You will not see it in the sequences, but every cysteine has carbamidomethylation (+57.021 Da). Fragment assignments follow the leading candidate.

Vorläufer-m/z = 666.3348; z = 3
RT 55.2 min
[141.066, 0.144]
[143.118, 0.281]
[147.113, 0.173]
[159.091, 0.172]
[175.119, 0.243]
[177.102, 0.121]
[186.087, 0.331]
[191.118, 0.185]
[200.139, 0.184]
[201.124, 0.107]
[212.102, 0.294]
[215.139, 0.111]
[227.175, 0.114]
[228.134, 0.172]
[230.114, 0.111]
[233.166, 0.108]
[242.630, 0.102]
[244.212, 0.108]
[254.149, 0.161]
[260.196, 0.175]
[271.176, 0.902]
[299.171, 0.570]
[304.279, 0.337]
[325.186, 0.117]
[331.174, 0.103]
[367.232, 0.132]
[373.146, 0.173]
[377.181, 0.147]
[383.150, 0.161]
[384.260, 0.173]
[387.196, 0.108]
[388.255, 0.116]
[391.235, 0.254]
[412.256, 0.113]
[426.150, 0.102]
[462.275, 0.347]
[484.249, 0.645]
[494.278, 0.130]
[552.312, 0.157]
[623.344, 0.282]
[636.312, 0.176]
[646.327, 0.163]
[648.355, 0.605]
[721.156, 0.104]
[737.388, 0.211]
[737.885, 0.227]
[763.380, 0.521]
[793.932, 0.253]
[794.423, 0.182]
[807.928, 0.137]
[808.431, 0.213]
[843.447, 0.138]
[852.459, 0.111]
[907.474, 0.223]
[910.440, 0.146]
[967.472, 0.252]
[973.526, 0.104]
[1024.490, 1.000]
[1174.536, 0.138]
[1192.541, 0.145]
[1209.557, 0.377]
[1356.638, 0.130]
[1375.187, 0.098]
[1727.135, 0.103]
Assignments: 147.113 y1 +K, 260.196 y2 +L, 391.235 y3 +M, 462.275 y4 +A, 648.355 y5 +W, 763.380 y6 +D, 910.440 y7 +F, 967.472 y8 +G, 1024.490 y9 +G, 1209.557 y11 +GQ, 1356.638 y12 +F, 186.087 b3 +AGG, 299.171 b4 +I, 412.256 b5 +I, 1192.541 y11-NH3, 552.312 b7-H2O, 623.344 b8-H2O, 271.176 a4, 384.260 a5, 212.102 GTA-H2O internal, 227.175 II internal, 228.134 GGI internal, 230.114 GTA internal, 377.181 GTAF internal, 159.091 Imm-W
Top hit: AGGIIGTAFGQGGFDWAMLK [secure, 99%]
Monoisotopic mass: 1995.9877 Da | Mass error: -2.5 ppm | Protein's organism: Toxoplasma gondii | Measured neutral mass: 1995.983 Da | Residues the ladder does not order: A1-G3, G6-A8, G10-Q11

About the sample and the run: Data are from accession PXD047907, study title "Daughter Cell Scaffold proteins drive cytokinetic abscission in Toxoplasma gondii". The sample was taken from Toxoplasma gondii GT1. Sample conditions: material: tachyzoites. Digest: trypsin. MS used: Q Exactive.